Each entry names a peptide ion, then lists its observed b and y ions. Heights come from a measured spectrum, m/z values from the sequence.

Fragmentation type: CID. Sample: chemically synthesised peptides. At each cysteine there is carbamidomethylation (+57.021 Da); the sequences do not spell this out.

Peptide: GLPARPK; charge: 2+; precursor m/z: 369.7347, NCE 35
<147.113, 1> = y1
<171.113, 38> = b2
<236.156, 1> = y4++
<244.166, 6> = y2
<248.156, 1> = b5++
<268.166, 4> = b3
<284.682, 999> = y5++
<296.682, 1> = b6++
<339.203, 3> = b4
<341.224, 9> = y6++
<400.267, 5> = y3
<471.304, 10> = y4
<495.304, 7> = b5
<568.357, 151> = y5
<592.357, 1> = b6
<681.441, 1> = y6

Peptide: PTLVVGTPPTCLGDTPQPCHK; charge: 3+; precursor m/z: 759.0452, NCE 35
<284.172, 4> = y2
<312.192, 56> = b3
<335.160, 1> = y5++
<411.260, 148> = b4
<434.211, 40> = y7++
<444.202, 3> = y3
<491.724, 4> = y8++
<510.329, 145> = b5
<520.235, 8> = y9++
<541.255, 64> = y4
<567.350, 31> = b6
<576.777, 8> = y10++
<656.792, 8> = y11++
<668.398, 74> = b7
<669.314, 23> = y5
<707.316, 12> = y12++
<765.451, 2> = b8
<766.366, 44> = y6
<804.369, 761> = y14++
<854.893, 228> = y15++
<862.503, 4> = b9
<867.414, 49> = y7
<883.403, 999> = y16++
<932.938, 842> = y17++
<963.551, 5> = b10
<982.472, 301> = y18++
<1039.014, 255> = y19++
<1039.463, 255> = y9
<1065.011, 28> = b20++
<1089.538, 34> = y20++
<1123.582, 6> = b11
<1152.547, 8> = y10
<1236.666, 4> = b12
<1293.687, 2> = b13
<1312.577, 3> = y11
<1408.714, 13> = b14
<1413.625, 2> = y12
<1509.762, 6> = b15
<1510.678, 8> = y13
<1606.815, 1> = b16
<1607.730, 4> = y14
<1708.778, 1> = y15
<1734.873, 1> = b17
<1765.800, 1> = y16

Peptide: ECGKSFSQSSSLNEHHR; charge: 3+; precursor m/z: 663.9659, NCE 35
<225.122, 58> = y3++
<238.102, 18> = b4++
<290.081, 55> = b2
<312.178, 255> = y2
<346.665, 64> = y5++
<347.102, 64> = b3
<355.152, 10> = b6++
<398.668, 14> = b7++
<403.207, 64> = y6++
<446.723, 96> = y7++
<449.237, 213> = y3
<475.197, 45> = b4
<490.239, 105> = y8++
<533.755, 79> = y9++
<549.730, 48> = b10++
<562.229, 64> = b5
<578.279, 138> = y4
<593.246, 12> = b11++
<597.784, 41> = y10++
<641.300, 381> = y11++
<649.788, 29> = b12++
<692.322, 347> = y5
<706.809, 58> = b13++
<709.297, 23> = b6
<714.834, 220> = y12++
<758.350, 999> = y13++
<771.330, 25> = b14++
<796.329, 20> = b7
<805.406, 118> = y6
<822.398, 165> = y14++
<839.860, 185> = b15++
<850.909, 727> = y15++
<892.438, 197> = y7
<908.389, 274> = b16++
<924.388, 27> = b8
<979.470, 92> = y8
<1011.420, 14> = b9
<1066.502, 74> = y9
<1098.452, 17> = b10
<1185.484, 9> = b11
<1194.561, 1> = y10
<1281.593, 12> = y11
<1298.568, 9> = b12
<1412.611, 5> = b13
<1541.654, 18> = b14

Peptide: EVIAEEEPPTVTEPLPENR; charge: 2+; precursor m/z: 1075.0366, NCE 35
<342.202, 3> = b3
<413.239, 6> = b4
<418.204, 7> = y3
<515.257, 151> = y4
<527.780, 4> = y9++
<542.282, 26> = b5
<578.304, 8> = y10++
<628.341, 6> = y5
<671.325, 49> = b6
<675.357, 71> = y12++
<725.394, 300> = y6
<739.878, 6> = y13++
<800.367, 202> = b7
<804.399, 5> = y14++
<854.437, 100> = y7
<868.921, 23> = y15++
<897.420, 21> = b8
<955.484, 245> = y8
<960.981, 30> = y17++
<994.473, 11> = b9
<1010.515, 28> = y18++
<1054.553, 57> = y9
<1095.520, 23> = b10
<1155.600, 6> = y10
<1194.589, 182> = b11
<1252.653, 62> = y11
<1295.637, 59> = b12
<1349.706, 999> = y12
<1424.679, 135> = b13
<1478.749, 95> = y13
<1521.732, 7> = b14
<1607.791, 34> = y14
<1634.816, 128> = b15
<1731.869, 3> = b16
<1736.834, 17> = y15
<1807.871, 9> = y16
<1860.911, 11> = b17
<1920.955, 1> = y17
<1974.954, 8> = b18

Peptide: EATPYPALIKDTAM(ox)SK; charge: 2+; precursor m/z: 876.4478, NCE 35
<302.135, 18> = b3
<381.180, 40> = y3
<399.187, 4> = b4
<452.217, 22> = y4
<455.239, 5> = y8++
<511.781, 12> = y9++
<547.300, 2> = y10++
<553.265, 189> = y5
<562.251, 40> = b5
<595.826, 330> = y11++
<600.319, 3> = b11++
<650.843, 28> = b12++
<659.304, 17> = b6
<668.292, 86> = y6
<677.358, 74> = y12++
<686.361, 11> = b13++
<725.884, 999> = y13++
<730.341, 42> = b7
<759.879, 21> = b14++
<776.408, 379> = y14++
<796.387, 211> = y7
<803.395, 69> = b15++
<811.927, 148> = y15++
<843.425, 117> = b8
<909.471, 199> = y8
<956.509, 51> = b9
<1022.555, 131> = y9
<1084.604, 11> = b10
<1093.592, 40> = y10
<1190.645, 661> = y11
<1199.631, 207> = b11
<1300.678, 27> = b12
<1353.708, 85> = y12
<1371.715, 26> = b13
<1450.761, 193> = y13
<1518.751, 33> = b14
<1551.809, 4> = y14
<1605.783, 17> = b15
<1622.846, 5> = y15

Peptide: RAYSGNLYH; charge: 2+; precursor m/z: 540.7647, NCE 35
<156.077, 131> = y1
<228.146, 9> = b2
<239.624, 1> = b4++
<268.135, 1> = b5++
<302.148, 15> = y5++
<319.140, 140> = y2
<325.156, 3> = b6++
<345.664, 2> = y6++
<381.698, 16> = b7++
<391.209, 14> = b3
<432.224, 24> = y3
<462.714, 4> = y8++
<463.230, 7> = b8++
<478.241, 14> = b4
<535.262, 5> = b5
<546.267, 2> = y4
<603.289, 9> = y5
<649.305, 128> = b6
<690.321, 14> = y6
<762.389, 357> = b7
<853.384, 8> = y7
<924.421, 24> = y8
<925.453, 999> = b8

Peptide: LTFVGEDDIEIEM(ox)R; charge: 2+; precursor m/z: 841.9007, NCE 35
<322.154, 84> = y2
<362.207, 50> = b3
<451.197, 409> = y3
<461.221, 115> = y7++
<461.276, 115> = b4
<518.297, 41> = b5
<564.281, 302> = y4
<583.256, 15> = y9++
<611.766, 42> = y10++
<647.340, 88> = b6
<661.301, 145> = y11++
<693.324, 444> = y5
<734.835, 999> = y12++
<762.367, 102> = b7
<785.359, 75> = y13++
<806.408, 211> = y6
<877.394, 107> = b8
<921.435, 175> = y7
<990.478, 155> = b9
<1036.462, 305> = y8
<1119.520, 160> = b10
<1165.504, 177> = y9
<1222.526, 981> = y10
<1232.604, 179> = b11
<1321.594, 152> = y11
<1361.647, 68> = b12
<1468.662, 28> = y12
<1508.682, 51> = b13
<1569.710, 1> = y13

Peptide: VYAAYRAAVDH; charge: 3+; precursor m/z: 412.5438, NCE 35
<136.055, 47> = y2++
<156.077, 8> = y1
<221.108, 1> = y4++
<256.627, 1> = y5++
<263.139, 114> = b2
<271.104, 3> = y2
<334.176, 20> = b3
<362.692, 7> = b6++
<370.172, 3> = y3
<398.211, 2> = b7++
<405.213, 1> = b4
<433.730, 2> = b8++
<441.209, 1> = y4
<451.728, 92> = y8++
<483.264, 1> = b9++
<487.246, 999> = y9++
<512.246, 5> = y5
<540.777, 1> = b10++
<568.277, 1> = b5
<568.778, 147> = y10++
<668.347, 1> = y6
<724.378, 1> = b6
<795.415, 1> = b7
<831.411, 1> = y7
<866.452, 1> = b8
<902.448, 1> = y8

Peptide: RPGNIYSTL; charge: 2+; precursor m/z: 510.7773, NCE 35
<213.116, 1> = b4++
<233.150, 456> = y2
<254.161, 151> = b2
<311.183, 7> = b3
<320.182, 211> = y3
<351.190, 57> = b6++
<394.706, 103> = b7++
<425.226, 123> = b4
<445.230, 999> = b8++
<483.245, 275> = y4
<538.310, 545> = b5
<596.329, 60> = y5
<701.373, 928> = b6
<710.372, 5> = y6
<767.393, 50> = y7
<788.405, 801> = b7
<864.446, 3> = y8
<889.453, 721> = b8

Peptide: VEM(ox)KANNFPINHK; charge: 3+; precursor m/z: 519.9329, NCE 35
<147.113, 3> = y1
<229.118, 95> = b2
<256.153, 6> = y4++
<284.172, 16> = y2
<288.147, 11> = b5++
<304.679, 98> = y5++
<345.168, 24> = b6++
<376.154, 35> = b3
<378.214, 40> = y6++
<398.215, 46> = y3
<402.189, 52> = b7++
<435.235, 113> = y7++
<475.724, 364> = b8++
<492.257, 55> = y8++
<504.249, 68> = b4
<511.299, 554> = y4
<527.775, 11> = y9++
<575.286, 38> = b5
<591.823, 135> = y10++
<608.352, 999> = y5
<665.340, 383> = y11++
<689.329, 31> = b6
<706.343, 64> = b12++
<729.862, 177> = y12++
<755.420, 42> = y6
<803.372, 91> = b7
<869.463, 49> = y7
<950.440, 46> = b8
<983.506, 2> = y8
<1047.493, 1> = b9
<1054.543, 3> = y9
<1160.577, 1> = b10
<1274.620, 2> = b11

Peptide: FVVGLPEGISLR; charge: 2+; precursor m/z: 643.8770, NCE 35
<247.144, 79> = b2
<288.203, 6> = y2
<337.695, 1> = y6++
<346.213, 40> = b3
<375.235, 77> = y3
<386.222, 80> = y7++
<403.234, 45> = b4
<442.764, 25> = y8++
<471.274, 54> = y9++
<488.319, 195> = y4
<516.318, 378> = b5
<520.809, 265> = y10++
<545.341, 27> = y5
<570.343, 5> = y11++
<613.371, 8> = b6
<674.383, 12> = y6
<742.413, 11> = b7
<771.436, 999> = y7
<799.435, 5> = b8
<884.520, 51> = y8
<912.519, 34> = b9
<941.541, 192> = y9
<999.551, 3> = b10
<1040.610, 135> = y10
<1112.635, 3> = b11
<1139.678, 1> = y11

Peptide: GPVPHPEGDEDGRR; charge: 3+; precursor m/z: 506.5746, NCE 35
<155.081, 30> = b2
<166.114, 5> = y2++
<175.119, 8> = y1
<194.624, 46> = y3++
<252.138, 12> = y4++
<254.150, 41> = b3
<293.161, 1> = b6++
<316.659, 59> = y5++
<331.220, 1> = y2
<351.203, 2> = b4
<374.173, 2> = y6++
<386.193, 1> = b8++
<388.242, 10> = y3
<402.683, 19> = y7++
<488.262, 19> = b5
<503.268, 1> = y4
<515.731, 207> = y9++
<584.260, 36> = y10++
<585.314, 5> = b6
<594.252, 1> = b12++
<632.787, 999> = y11++
<672.302, 7> = b13++
<682.321, 67> = y12++
<714.357, 5> = b7
<730.847, 1> = y13++
<747.338, 1> = y6
<771.378, 1> = b8
<804.359, 2> = y7
<886.405, 20> = b9
<933.402, 1> = y8
<1015.448, 4> = b10
<1030.455, 3> = y9
<1130.475, 12> = b11
<1187.496, 1> = b12
<1264.567, 1> = y11

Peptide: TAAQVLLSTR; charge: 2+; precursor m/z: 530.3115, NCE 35
<173.092, 146> = b2
<175.119, 42> = y1
<244.129, 112> = b3
<276.167, 221> = y2
<295.187, 1> = y5++
<363.199, 930> = y3
<372.188, 201> = b4
<408.751, 46> = y7++
<444.269, 366> = y8++
<471.256, 484> = b5
<476.283, 664> = y4
<584.340, 353> = b6
<589.367, 999> = y5
<688.435, 608> = y6
<697.424, 534> = b7
<784.456, 129> = b8
<816.494, 276> = y7
<885.504, 22> = b9
<887.531, 453> = y8
<958.568, 9> = y9